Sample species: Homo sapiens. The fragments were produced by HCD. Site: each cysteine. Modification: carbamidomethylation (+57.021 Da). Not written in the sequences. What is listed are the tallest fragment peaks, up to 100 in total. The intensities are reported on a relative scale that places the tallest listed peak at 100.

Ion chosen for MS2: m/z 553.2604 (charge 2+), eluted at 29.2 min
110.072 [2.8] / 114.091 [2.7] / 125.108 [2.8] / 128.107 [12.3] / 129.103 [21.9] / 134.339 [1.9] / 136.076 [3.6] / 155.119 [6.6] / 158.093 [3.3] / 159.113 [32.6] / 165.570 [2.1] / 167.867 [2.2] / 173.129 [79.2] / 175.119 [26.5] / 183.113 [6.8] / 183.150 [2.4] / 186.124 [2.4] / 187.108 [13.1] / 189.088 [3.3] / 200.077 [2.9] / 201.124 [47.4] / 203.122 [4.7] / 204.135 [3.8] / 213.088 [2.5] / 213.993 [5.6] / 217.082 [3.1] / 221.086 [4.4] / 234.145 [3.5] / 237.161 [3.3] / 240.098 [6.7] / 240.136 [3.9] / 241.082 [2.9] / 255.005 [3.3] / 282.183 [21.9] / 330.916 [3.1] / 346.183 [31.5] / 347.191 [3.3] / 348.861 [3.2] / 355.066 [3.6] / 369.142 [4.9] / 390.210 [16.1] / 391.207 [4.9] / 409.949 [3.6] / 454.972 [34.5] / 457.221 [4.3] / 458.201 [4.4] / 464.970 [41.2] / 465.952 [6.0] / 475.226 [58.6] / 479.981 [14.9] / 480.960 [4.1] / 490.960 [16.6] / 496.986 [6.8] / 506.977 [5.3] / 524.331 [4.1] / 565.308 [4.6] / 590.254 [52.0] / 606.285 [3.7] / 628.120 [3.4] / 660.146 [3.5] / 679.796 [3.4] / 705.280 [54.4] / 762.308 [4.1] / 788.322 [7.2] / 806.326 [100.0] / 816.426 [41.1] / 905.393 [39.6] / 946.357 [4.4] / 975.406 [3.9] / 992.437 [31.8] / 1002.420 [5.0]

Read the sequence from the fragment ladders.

A precursor at m/z 553.2604 with charge 2+ means a neutral mass of 1104.506 Da.

y series, read from the C-terminus, starting from water plus a proton (19.018):
y1 175.119: +156.101 = R
y3 346.183: +171.064 = maybe G + N; order not shown
y4 475.226: +129.043 = E
y5 590.254: +115.028 = D
y6 705.280: +115.026 = D
y7 806.326: +101.046 = T
y8 905.393: +99.067 = V
y9 992.437: +87.044 = S
From the final y ion to the full peptide (MH+): 113.08 = L/I

Partial sequence: LSVTDDE<171.064>R. L = Leu or Ile.

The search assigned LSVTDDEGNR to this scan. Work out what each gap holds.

Gap 171.064 -> GN (171.064)
Its calculated mass is 1104.505 Da, and the precursor gives 1104.506.

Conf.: near certain
Labelled peaks: y7 = 806.326, a2 = 173.129, y4 = 475.226, y6 = 705.280, y5 = 590.254, b2 = 201.124, y8 = 905.393, int. SV-28 = 159.113, y9 = 992.437, y3 = 346.183, y1 = 175.119, b3-18 = 282.183, int. SV = 187.108, y7-18 = 788.322, b2-18 = 183.113, y4-17 = 458.201, y9-17 = 975.406, int. TD-28 = 189.088, y1-17 = 158.093, int. TD = 217.082